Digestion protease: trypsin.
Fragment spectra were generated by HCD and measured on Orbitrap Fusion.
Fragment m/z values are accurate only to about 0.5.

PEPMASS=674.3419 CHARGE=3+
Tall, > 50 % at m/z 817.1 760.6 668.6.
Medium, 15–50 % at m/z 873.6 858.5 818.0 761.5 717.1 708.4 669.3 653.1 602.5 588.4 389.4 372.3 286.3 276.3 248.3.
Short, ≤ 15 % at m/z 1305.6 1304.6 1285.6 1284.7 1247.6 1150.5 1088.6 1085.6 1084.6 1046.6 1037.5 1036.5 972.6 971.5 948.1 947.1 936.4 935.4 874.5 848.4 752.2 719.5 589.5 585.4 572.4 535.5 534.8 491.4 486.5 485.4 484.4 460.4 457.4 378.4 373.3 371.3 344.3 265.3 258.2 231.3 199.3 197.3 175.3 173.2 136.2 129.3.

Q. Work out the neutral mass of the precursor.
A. From (m/z − 1.00728) × 3 we get 2020.004 Da.

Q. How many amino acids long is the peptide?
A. The peptide is 18 residues long.

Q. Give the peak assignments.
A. y4 491.4, y5 +P 588.4, y6 +M 719.5, y7 +E 848.4, y8 +S 935.4, y9 +T 1036.5, y10 +N 1150.5, y11 +P 1247.6, y12 +G 1304.6, y12²⁺ 653.1, y13²⁺ +Q 717.1, y14²⁺ +S 760.6, y15²⁺ +I 817.1, y16²⁺ +I 873.6, y17²⁺ +F 947.1, b2 +QF 276.3, b3 +I 389.4, y2-NH3 286.3, b2-H2O 258.2, b3-H2O 371.3, b5-NH3 572.4, b12-H2O 1284.7, a2 248.3, b3-NH3 or y3-H2O 372.3, b4-H2O or b9-H2O²⁺ 484.4, prec-H2O³⁺ 668.6, y8 13C 936.4, y9 13C 1037.5, b12-H2O 13C 1285.6, y12 13C 1305.6

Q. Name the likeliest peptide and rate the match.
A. QFIISQGPNTSEMPTSRK
Certainty: 99%
Also possible: none close